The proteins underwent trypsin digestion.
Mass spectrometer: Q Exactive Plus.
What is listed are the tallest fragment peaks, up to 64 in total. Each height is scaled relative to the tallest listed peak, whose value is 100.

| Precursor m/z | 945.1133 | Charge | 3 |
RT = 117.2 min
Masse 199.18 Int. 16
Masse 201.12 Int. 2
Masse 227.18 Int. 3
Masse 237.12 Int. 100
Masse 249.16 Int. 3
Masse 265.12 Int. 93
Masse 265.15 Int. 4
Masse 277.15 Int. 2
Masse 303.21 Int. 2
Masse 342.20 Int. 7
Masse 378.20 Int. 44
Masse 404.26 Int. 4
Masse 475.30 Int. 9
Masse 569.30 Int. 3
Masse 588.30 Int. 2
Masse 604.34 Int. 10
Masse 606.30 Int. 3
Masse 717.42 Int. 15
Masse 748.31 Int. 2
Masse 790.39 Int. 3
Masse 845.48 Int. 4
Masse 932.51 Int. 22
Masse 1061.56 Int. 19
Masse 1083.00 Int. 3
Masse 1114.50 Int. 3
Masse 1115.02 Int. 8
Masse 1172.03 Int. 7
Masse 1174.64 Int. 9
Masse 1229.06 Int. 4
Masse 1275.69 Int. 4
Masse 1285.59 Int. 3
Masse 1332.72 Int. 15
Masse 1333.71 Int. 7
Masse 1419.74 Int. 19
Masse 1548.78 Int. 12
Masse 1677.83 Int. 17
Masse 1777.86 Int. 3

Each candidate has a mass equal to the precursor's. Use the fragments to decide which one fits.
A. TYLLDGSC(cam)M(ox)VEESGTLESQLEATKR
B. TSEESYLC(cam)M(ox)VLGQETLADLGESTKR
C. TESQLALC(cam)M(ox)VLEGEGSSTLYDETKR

TYLLDGSC(cam)M(ox)VEESGTLESQLEATKR, listed as A. The number of matched b and y ions is 18 for A, 2 for B and 2 for C.

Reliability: 0.99
Labelled peaks:
199.18: internal LL-CO
227.18: internal LL
237.12: a2
249.16: internal YL-CO
265.12: b2
277.15: internal YL
303.21: y2
342.20: internal LLD
378.20: b3
404.26: y3
475.30: y4
588.30: b5-H2O
604.34: y5
717.42: y6
845.48: y7
932.51: y8
1061.56: y9
1114.50: y20++
1172.03: y21++
1174.64: y10
1275.69: y11
1332.72: y12
1419.74: y13
1548.78: y14
1677.83: y15